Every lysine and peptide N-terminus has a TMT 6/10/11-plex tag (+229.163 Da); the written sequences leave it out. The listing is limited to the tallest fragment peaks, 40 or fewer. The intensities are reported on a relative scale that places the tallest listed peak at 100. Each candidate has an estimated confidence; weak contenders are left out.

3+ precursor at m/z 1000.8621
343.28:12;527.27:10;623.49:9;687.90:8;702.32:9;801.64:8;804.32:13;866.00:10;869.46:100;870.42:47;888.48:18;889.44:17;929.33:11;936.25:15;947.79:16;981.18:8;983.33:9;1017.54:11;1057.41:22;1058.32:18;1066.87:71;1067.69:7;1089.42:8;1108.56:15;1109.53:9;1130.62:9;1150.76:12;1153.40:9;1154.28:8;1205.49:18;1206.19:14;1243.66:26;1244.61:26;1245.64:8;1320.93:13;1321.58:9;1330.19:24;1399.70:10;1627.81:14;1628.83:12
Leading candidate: LPGAWDPAAHQGGNGVLLEGELIDVSR (high)
Modifications: only the fixed ones | Protein match: Arpin (ARPIN, Q7Z6K5) | Protein's organism: Homo sapiens | Residues whose order the peaks leave open: P2-D6, P7-A9, G12-N14, G15-V16, G20-E21, L22-R27
Fragment ions:
343.28:12 [b1];527.27:10 [n/a];623.49:9 [b10 2+];687.90:8 [n/a];702.32:9 [y6];801.64:8 [b14 2+];804.32:13 [n/a];866.00:10 [n/a];869.46:100 [b6];870.42:47 [b6 iso1];888.48:18 [y8];889.44:17 [n/a];929.33:11 [n/a];936.25:15 [b17 2+];947.79:16 [n/a];981.18:8 [n/a];983.33:9 [n/a];1017.54:11 [y9];1057.41:22 [b19 2+ or y21-H2O 2+];1058.32:18 [n/a];1066.87:71 [y21 2+];1067.69:7 [n/a];1089.42:8 [n/a];1108.56:15 [b9];1109.53:9 [b9 iso1];1130.62:9 [y10];1150.76:12 [n/a];1153.40:9 [n/a];1154.28:8 [n/a];1205.49:18 [n/a];1206.19:14 [n/a];1243.66:26 [y11];1244.61:26 [n/a];1245.64:8 [b10];1320.93:13 [b24 2+ or y26-H2O 2+];1321.58:9 [n/a];1330.19:24 [n/a];1399.70:10 [y13];1627.81:14 [y16];1628.83:12 [y16 iso1]

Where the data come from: This sample is of Homo sapiens origin. Sample conditions: strain: HEK293T; material: cells; extract: streptavidin pull-down of biotinylated proteins; mixed conditions: BioID2 alone, BioID2-polyGP, -polyGA, -polyPA, -polyGR, -polyPR, pools. Peptides were produced with trypsin as the protease. The spectra come from Orbitrap Fusion Lumos, and fragmentation was by CID. MS2 resolution: low (0.5 m/z tolerance).